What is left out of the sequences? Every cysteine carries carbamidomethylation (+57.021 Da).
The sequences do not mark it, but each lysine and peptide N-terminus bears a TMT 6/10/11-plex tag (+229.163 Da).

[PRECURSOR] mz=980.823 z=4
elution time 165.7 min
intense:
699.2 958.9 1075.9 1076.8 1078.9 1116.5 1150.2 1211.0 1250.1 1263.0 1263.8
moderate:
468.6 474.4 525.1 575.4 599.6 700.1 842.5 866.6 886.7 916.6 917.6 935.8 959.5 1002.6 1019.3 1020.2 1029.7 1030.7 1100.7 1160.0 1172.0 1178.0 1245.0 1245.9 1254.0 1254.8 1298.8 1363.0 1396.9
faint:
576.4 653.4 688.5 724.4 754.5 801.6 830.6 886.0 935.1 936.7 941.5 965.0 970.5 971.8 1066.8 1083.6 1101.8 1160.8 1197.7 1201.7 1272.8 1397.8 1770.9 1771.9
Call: LIPTLVSIMQAPADKIPAGLCATAIDILTTVVR
Certainty: 99%
Modified residues: only the fixed ones | Formula: C171[13C]8H309N41[15N]2O49S2 | Protein's organism: Homo sapiens | Residues the ladder does not order: L1-V6, S7-I8, Q10-A11, P12-I16, P17-A18, G19-L20, T30-R33
Annotation:
y4+ 474.4
y5+ 575.4
y5+ 13C 576.4
y6+ 688.5
b11++ 699.2
y7+ 801.6
y22+++ 842.5
b6+ 866.6
y17++ 886.0
y8+ 916.6
y8+ 13C 917.6
b7-H2O+ 935.8
b7-H2O+ 13C 936.7
b15++ or y27+++ 1019.3
y9+ 1029.7
y9+ 13C 1030.7
b8+ 1066.8
b16++ 1075.9
y10+ 1100.7
y10+ 13C 1101.8
b18++ 1160.0
b9+ 1197.7
y11+ 1201.7
b20++ 1245.0
y22-H2O++ 1254.0
y22++ 1263.0
y12+ 1272.8
b11+ 1396.9
b11+ 13C 1397.8
y17+ 1770.9
y17+ 13C 1771.9

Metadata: Biological source: Homo sapiens. The proteins had been digested by trypsin. Fragmentation by CID; spectra measured on Orbitrap Fusion Lumos. Fragment m/z values are accurate only to about 0.5.